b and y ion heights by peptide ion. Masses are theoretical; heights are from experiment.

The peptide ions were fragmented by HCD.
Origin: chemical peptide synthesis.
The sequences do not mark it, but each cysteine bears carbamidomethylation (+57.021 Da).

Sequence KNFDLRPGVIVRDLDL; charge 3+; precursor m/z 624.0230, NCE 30
132.102   0.039 "y1"
243.145   0.040 "b2"
247.129   0.022 "y2"
387.716   0.052 "b6++"
390.214   0.013 "b3"
500.295   0.008 "y9++"
505.241   0.161 "b4"
514.288   0.013 "b9++"
548.822   0.021 "y10++"
570.830   0.011 "b10++"
620.364   0.008 "b11++"
626.872   0.075 "y11++"
631.341   0.007 "y5"
683.414   0.700 "y12++"
730.409   0.038 "y6"
740.928   0.156 "y13++"
755.928   0.011 "b13++"
814.462   0.477 "y14++"
843.493   0.029 "y7"
869.984   0.009 "b15++"
871.478   1.000 "b7"
871.483   1.000 "y15++"
942.562   0.007 "y8"
1096.636   0.060 "y10"

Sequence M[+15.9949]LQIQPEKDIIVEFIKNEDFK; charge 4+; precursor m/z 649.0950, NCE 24
147.113   0.060 "y1"
261.127   0.239 "b2"
294.181   0.679 "y2"
389.185   0.156 "b3"
502.269   0.063 "b4"
520.774   0.069 "y8++"
550.276   0.086 "b9++"
579.986   0.042 "y14+++"
606.818   0.050 "b10++"
630.328   0.083 "b5"
634.830   0.105 "y10++"
652.294   0.053 "y5"
655.351   0.432 "y16+++"
691.372   0.125 "y11++"
698.037   0.100 "y17+++"
712.895   0.041 "b12++"
735.732   0.435 "y18+++"
747.914   0.035 "y12++"
767.400   0.132 "b19+++"
777.416   0.085 "b13++"
778.418   1.000 "y19+++"
780.389   0.063 "y6"
805.427   0.102 "y13++"
816.112   0.269 "y20+++"
869.475   0.058 "y14++"
982.522   0.193 "y16++"

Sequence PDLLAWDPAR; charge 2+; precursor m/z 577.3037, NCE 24
175.119   0.016 "y1"
213.087   0.403 "b2"
326.171   0.674 "b3"
343.209   0.449 "y3"
439.255   0.314 "b4"
458.236   0.232 "y4"
471.264   0.026 "y8++"
510.292   0.349 "b5"
644.315   0.744 "y5"
696.372   0.119 "b6"
715.352   1.000 "y6"
811.398   0.184 "b7"
828.436   0.464 "y7"
941.520   0.266 "y8"
979.488   0.010 "b9"
1056.547   0.169 "y9"

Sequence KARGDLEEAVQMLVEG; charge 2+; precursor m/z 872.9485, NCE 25
205.082   0.024 "y2"
304.150   0.057 "y3"
417.234   0.028 "y4"
528.289   0.031 "b5"
535.285   0.035 "b10++"
548.275   0.033 "y5"
599.315   0.235 "b11++"
641.373   0.025 "b6"
664.835   0.456 "b12++"
676.333   0.040 "y6"
721.377   0.895 "b13++"
770.416   0.099 "b7"
770.911   1.000 "b14++"
835.433   0.608 "b15++"
899.458   0.047 "b8"
970.495   0.047 "b9"
1069.564   0.112 "b10"
1197.622   0.070 "b11"
1328.663   0.036 "b12"
1441.747   0.028 "b13"

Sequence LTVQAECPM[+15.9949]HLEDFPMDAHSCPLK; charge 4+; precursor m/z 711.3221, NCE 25
147.113   0.108 "y1"
215.139   0.304 "b2"
371.189   0.038 "y6++"
406.708   0.050 "y7++"
578.268   0.118 "y10++"
651.802   0.213 "y11++"
680.971   0.147 "y17+++"
734.314   0.222 "y18+++"
741.371   0.052 "y6"
777.328   0.312 "y19+++"
801.008   1.000 "y20+++"
843.694   0.423 "y21+++"
876.716   0.361 "y22+++"
910.399   0.109 "y23+++"
1020.952   0.061 "y17++"
1155.529   0.067 "y10"
1165.489   0.042 "y19++"
1201.008   0.069 "y20++"

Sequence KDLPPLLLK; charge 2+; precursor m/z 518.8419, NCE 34
147.113   0.219 "y1"
244.129   0.146 "b2"
260.197   0.149 "y2"
276.163   0.025 "b5++"
340.739   0.047 "y6++"
357.213   0.184 "b3"
373.281   0.085 "y3"
454.266   0.039 "b4"
486.365   0.019 "y4"
551.319   0.019 "b5"
583.418   0.153 "y5"
664.403   0.175 "b6"
680.471   1.000 "y6"
777.487   0.190 "b7"
793.555   0.246 "y7"
890.571   0.073 "b8"
908.582   0.351 "y8"

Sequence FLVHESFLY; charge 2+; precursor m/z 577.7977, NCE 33
182.081   1.000 "y1"
261.160   0.074 "b2"
295.165   0.163 "y2"
357.184   0.023 "b6++"
360.228   0.006 "b3"
497.287   0.153 "b4"
626.330   0.287 "b5"
713.362   0.489 "b6"
795.367   0.012 "y6"
860.430   0.597 "b7"
894.436   0.019 "y7"
973.514   0.200 "b8"